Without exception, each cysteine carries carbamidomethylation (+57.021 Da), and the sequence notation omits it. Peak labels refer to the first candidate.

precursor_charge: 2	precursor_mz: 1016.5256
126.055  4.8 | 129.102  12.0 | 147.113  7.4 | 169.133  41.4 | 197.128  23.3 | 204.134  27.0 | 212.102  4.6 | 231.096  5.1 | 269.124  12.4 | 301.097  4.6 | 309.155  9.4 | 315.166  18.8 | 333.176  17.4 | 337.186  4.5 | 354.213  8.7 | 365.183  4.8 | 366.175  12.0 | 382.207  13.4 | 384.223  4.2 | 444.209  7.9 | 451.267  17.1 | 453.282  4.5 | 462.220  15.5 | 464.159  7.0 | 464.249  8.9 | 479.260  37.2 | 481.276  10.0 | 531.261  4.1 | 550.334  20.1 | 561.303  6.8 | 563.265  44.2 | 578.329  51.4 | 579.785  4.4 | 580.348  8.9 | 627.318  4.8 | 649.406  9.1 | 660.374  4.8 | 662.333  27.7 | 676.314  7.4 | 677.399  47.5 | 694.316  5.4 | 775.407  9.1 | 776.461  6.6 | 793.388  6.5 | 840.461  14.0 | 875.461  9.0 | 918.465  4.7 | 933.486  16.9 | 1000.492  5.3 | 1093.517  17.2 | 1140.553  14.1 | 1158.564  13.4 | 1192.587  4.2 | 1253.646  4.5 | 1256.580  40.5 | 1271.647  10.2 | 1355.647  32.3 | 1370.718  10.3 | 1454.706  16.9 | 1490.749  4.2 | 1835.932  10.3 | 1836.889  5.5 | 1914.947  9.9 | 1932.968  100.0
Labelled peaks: [(129.102, "y1-H2O"), (147.113, "y1"), (169.133, "a2"), (197.128, "b2"), (204.134, "y2"), (212.102, "int. PN"), (231.096, "int. TE"), (269.124, "int. PNG"), (309.155, "int. PPN"), (315.166, "y3-H2O"), (333.176, "y3"), (366.175, "int. PPNG"), (382.207, "int. PNGL"), (384.223, "int. NGLV"), (444.209, "y4-H2O"), (462.220, "y4"), (479.260, "int. PPNGL"), (481.276, "int. PNGLV"), (550.334, "a6"), (561.303, "b6-NH3"), (563.265, "y5"), (578.329, "b6"), (660.374, "b7-NH3"), (662.333, "y6"), (677.399, "b7"), (776.461, "b8"), (918.465, "y17++"), (933.486, "y9"), (1093.517, "y10"), (1256.580, "y11"), (1355.647, "y12"), (1370.718, "b13"), (1454.706, "y13"), (1835.932, "y17"), (1914.947, "y18-H2O"), (1932.968, "y18")]
Proposed peptide: VPPNGLVVYCGTIVTEEGK
Probability: 0.99
Monoisotopic mass: 2031.0347 Da; Precursor error: +1.0 ppm; Explained intensity: 78%; Bond coverage: 13 of 18; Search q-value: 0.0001; Precursor neutral mass: 2031.037 Da; Stretches of unproven order: P3-L6, G11-I13

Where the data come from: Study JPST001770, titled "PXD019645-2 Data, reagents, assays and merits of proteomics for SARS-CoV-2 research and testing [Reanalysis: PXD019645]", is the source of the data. Proteolysis: trypsin. The measurements were made on Orbitrap Fusion Lumos.